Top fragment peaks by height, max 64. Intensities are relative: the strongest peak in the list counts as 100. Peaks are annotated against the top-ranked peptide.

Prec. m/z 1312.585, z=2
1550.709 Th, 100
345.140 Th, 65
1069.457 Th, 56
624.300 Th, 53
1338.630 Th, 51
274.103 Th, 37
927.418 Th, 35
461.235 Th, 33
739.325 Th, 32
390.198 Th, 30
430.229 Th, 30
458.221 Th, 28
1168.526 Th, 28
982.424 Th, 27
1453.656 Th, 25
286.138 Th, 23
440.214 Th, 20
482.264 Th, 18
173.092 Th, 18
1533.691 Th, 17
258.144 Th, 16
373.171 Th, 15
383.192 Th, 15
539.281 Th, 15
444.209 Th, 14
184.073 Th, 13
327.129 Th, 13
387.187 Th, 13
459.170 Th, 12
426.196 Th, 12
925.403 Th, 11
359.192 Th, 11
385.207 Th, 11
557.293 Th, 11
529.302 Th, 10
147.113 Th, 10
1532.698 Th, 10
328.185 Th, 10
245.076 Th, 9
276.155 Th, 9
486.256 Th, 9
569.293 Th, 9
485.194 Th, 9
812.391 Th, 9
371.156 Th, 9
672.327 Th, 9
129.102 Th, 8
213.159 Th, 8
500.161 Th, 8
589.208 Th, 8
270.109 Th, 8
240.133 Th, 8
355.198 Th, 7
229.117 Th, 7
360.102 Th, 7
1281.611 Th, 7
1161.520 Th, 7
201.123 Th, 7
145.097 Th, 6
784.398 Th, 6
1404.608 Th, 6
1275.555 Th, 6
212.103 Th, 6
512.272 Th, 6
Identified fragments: 147.11 is y1 +K, 276.16 is y2 +E, 390.20 is y3 +N, 461.24 is y4 +A, 624.30 is y5 +Y, 739.33 is y6 +D, 925.40 is y7 +W, 982.42 is y8 +G, 1069.46 is y9 +S, 1168.53 is y10 +V, 1281.61 is y11 +I, 1338.63 is y12 +G, 1453.66 is y13 +N(deam), 1550.71 is y14 +P, 173.09 is b2 +AT, 345.14 is b4 +GD, 458.22 is b5 +I, 557.29 is b6 +V, 129.10 is y1-H2O, 258.14 is y2-H2O, 373.17 is y3-NH3, 444.21 is y4-NH3, 1532.70 is y14-H2O, 1533.69 is y14-NH3, 212.10 is b3-H2O, 327.13 is b4-H2O, 440.21 is b5-H2O, 539.28 is b6-H2O, 145.10 is a2, 430.23 is a5, 201.12 is internal-DI-CO, 213.16 is internal-IV, 229.12 is internal-DI, 245.08 is internal-DE, 270.11 is internal-PN(deam)G, 274.10 is internal-TGD, 286.14 is internal-GDI, 328.19 is internal-DIV, 360.10 is internal-DED, 371.16 is internal-DSAP, 383.19 is internal-PN(deam)GI, 385.21 is internal-GDIV, 387.19 is internal-TGDI, 459.17 is internal-VDED, 482.26 is internal-PN(deam)GIV, 569.29 is internal-PN(deam)GIVS
Assignment: ATGDIVDEDSAPN(deam)GIVSGWDYANEK
Match confidence: high, 99%
Also possible: none in contention
Mods: deamidation on N13; Chemical formula: C112H166N28O45; Theoretical neutral mass: 2623.1562 Da; Intensity explained: 84%; Bond coverage: 18 of 24; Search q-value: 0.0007; Observed mass: 2623.155 Da; Residues whose order the peaks leave open: A1-T2, G3-D4, D7-A11

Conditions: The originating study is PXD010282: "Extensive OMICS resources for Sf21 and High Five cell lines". Organisms in this study: Spodoptera frugiperda and Trichoplusia ni. Sample details: strain: Sf21; material: cells; extract: tryptic peptides, high pH reversed-phase prefractionated; method: MaxQuant Andromeda peak list, HCD FTMS. Digestion of the proteins employed trypsin. The software merged each recognised isotope cluster into one peak at charge 1.